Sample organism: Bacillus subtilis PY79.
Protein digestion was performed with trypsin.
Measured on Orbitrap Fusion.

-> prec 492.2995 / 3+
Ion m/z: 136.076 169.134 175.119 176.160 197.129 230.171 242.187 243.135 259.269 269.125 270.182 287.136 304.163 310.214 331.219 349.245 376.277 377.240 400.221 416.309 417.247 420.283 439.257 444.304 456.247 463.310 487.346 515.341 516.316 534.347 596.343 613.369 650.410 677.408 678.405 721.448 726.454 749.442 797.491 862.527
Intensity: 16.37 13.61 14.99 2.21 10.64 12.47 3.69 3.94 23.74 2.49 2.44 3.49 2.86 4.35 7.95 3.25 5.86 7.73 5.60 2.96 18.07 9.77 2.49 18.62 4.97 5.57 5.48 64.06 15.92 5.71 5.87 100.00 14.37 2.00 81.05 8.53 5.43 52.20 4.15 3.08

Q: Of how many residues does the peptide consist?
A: It has 11 residues.

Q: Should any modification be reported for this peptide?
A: Yes. Modification(s): a TMT 6/10/11-plex tag on the N-terminus.

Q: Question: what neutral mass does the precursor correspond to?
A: 1473.877 Da, from (m/z − 1.00728) × 3.

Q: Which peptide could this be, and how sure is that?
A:
1. [TMT6plex]-TLAYALPVLER (confidence 99%)

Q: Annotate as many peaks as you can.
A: Imm-Y 136.076; internal PV-CO 169.134; y1 175.119; internal PV 197.129; whole tag 230.171; internal LE 243.135; y2-NH3 287.136; y2 304.163; internal LPV 310.214; b1 331.219; y3-NH3 400.221; a2 416.309; y3 417.247; internal PVLE 439.257; b2 444.304; a3 487.346; b3 515.341; y4 516.316; y5-NH3 596.343; y5 613.369; a4 650.410; b4 678.405; a5 721.448; y6 726.454; b5 749.442; y7 797.491; b6 862.527

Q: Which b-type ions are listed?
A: b1, b2, b3, b4, b5 and b6.

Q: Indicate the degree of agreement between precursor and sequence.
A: Using the theoretical m/z of 492.2992, one obtains an error of +0.6 ppm.

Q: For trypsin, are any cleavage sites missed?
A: The peptide contains none.

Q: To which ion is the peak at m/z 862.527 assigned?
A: The peak at m/z 862.527 belongs to b6, i.e. the first 6 residues (TLAYAL), charge 1+.